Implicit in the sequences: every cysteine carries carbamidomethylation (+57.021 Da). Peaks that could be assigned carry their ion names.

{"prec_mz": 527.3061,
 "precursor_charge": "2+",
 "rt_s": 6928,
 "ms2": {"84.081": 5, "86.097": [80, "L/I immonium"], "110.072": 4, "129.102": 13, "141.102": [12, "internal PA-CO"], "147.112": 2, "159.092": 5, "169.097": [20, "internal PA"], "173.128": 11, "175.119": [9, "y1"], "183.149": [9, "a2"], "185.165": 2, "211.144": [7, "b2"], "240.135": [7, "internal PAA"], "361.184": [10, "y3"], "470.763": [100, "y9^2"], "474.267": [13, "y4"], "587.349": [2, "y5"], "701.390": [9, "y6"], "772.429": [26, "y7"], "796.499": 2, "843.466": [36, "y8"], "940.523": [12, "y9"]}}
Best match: IPAANILGER [weak] or IPAANLLGER [weak]
I/L variants: identical fragment masses.

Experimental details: Source organism: Pseudomonas putida KT2440. Sample conditions: strain: PaW85 (KT2440 isogenic); material: whole cells; genotype: truA deletion; medium: M9 glucose + casamino acids; time: mid-log phase. The digesting enzyme was trypsin. Acquired on LTQ Orbitrap XL.